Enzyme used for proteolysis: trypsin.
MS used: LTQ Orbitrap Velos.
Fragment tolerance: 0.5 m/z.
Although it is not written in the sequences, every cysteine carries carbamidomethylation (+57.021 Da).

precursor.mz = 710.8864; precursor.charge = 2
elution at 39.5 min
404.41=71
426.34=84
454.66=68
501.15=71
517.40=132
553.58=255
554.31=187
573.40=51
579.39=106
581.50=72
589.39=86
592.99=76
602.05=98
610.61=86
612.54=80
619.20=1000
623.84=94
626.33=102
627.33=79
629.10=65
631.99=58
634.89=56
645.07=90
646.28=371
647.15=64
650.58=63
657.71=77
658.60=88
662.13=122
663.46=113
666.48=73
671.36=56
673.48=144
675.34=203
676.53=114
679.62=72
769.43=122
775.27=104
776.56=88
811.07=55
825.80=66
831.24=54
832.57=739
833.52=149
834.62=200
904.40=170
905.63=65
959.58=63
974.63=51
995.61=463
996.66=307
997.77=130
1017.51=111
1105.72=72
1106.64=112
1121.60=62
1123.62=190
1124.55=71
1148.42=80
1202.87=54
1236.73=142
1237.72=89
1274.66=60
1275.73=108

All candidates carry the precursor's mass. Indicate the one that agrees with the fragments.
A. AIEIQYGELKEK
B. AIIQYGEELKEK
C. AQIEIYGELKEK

Selected: B, AIIQYGEELKEK.

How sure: firm, 99%
Marked peaks:
* 404.41 = y3
* 426.34 = b4
* 517.40 = y4
* 589.39 = b5
* 619.20 = y10²⁺
* 646.28 = y5 or b6
* 675.34 = y11²⁺
* 775.27 = y6 or b7
* 832.57 = y7
* 833.52 = y7 isotope
* 904.40 = b8
* 995.61 = y8
* 996.66 = y8 isotope
* 1017.51 = b9
* 1123.62 = y9
* 1124.55 = y9 isotope
* 1236.73 = y10
* 1237.72 = y10 isotope
* 1274.66 = b11